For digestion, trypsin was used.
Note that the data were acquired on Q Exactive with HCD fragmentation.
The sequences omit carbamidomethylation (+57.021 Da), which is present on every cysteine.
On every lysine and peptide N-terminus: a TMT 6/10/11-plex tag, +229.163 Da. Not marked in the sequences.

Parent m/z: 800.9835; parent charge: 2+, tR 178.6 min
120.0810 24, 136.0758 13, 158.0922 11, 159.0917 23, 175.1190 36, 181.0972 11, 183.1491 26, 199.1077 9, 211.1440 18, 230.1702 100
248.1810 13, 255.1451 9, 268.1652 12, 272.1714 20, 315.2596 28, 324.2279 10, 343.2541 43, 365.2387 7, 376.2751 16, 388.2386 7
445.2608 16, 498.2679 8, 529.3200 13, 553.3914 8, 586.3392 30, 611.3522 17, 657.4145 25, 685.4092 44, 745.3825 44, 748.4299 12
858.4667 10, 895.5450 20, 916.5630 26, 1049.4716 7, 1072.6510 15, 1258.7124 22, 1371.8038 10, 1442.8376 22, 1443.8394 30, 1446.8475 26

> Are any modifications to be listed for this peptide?
None to report.

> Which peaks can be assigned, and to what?
mz,ion
175.1190,y1
916.5630,y8
1072.6510,y10
1258.7124,y12
343.2541,b1
529.3200,b3
586.3392,b4
685.4092,b5
895.5450,b7
158.0922,y1-17
315.2596,a1
657.4145,a5
324.2279,internal PIL
120.0810,imm. F
230.1702,cleaved tag

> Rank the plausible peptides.
LGEGVPILASFLR (99%)

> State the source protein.
Cullin-associated NEDD8-dissociated protein 1 (CAND1, Q86VP6), residues 648 to 660.